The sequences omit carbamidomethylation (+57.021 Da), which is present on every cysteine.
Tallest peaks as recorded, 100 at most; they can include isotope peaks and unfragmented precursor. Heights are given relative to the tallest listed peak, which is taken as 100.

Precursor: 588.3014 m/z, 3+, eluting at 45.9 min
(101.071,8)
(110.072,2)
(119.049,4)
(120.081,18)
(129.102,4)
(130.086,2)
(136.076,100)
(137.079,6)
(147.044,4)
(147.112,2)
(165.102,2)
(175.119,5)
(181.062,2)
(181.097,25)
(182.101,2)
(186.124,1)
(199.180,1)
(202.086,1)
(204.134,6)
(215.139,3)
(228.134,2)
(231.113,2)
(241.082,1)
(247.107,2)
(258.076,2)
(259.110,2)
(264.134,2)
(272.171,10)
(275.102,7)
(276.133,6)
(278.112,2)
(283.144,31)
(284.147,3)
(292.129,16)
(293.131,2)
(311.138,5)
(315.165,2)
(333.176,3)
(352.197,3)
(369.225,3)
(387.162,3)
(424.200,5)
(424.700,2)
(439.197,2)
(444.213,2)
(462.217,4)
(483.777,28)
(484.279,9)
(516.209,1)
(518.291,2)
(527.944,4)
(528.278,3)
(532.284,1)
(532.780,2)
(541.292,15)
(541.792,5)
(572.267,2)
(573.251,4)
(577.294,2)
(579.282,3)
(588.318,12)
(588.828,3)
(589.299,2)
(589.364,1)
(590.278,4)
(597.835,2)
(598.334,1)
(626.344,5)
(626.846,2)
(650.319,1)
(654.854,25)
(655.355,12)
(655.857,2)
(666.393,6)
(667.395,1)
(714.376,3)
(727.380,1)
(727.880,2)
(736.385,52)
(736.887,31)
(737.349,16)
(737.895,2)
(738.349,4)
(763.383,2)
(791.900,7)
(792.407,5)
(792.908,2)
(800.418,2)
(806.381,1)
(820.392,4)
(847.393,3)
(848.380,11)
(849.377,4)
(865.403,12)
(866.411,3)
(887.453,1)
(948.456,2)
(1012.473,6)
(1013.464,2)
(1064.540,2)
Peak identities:
175.119: y1
272.171: y2
369.225: y3
666.393: y6
483.777: y9 2+
541.292: y10 2+
597.835: y11 2+
626.344: y12 2+
654.854: y13 2+
736.385: y14 2+
800.418: y15 2+
292.129: b2
352.197: y3-NH3
1064.540: y10-NH3
532.284: y10-H2O 2+
532.780: y10-NH3 2+
727.380: y14-H2O 2+
791.900: y15-NH3 2+
275.102: b2-NH3
264.134: a2
228.134: internal GGL
278.112: internal YGG
101.071: imm(Q)
136.076: imm(Y)
137.079: imm(Y) 13C
293.131: b2 13C
484.279: y9 2+ 13C
541.792: y10 2+ 13C
598.334: y11 2+ 13C
626.846: y12 2+ 13C
655.355: y13 2+ 13C
655.857: y13 2+ 13C2
667.395: y6 13C
727.880: y14-H2O 2+ 13C
736.887: y14 2+ 13C
792.407: y15-NH3 2+ 13C
792.908: y15-NH3 2+ 13C2
Best candidate: YQYGGLN[+0.9840]SGRPVTPPR - 99%
Theoretical neutral mass: 1761.8798 Da
Explained intensity: 58%
Backbone bonds with an ion: 11 of 15
Taxon: Homo sapiens
Order taken from the database: S8-R10, P11-T13

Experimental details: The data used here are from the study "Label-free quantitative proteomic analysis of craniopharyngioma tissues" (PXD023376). Sample species: Homo sapiens. Sample conditions: material: tumor tissue; clinical group: adamantinomatous craniopharyngioma. Enzyme used for proteolysis: trypsin. Instrument used: Q Exactive Plus. Fragmentation used: HCD.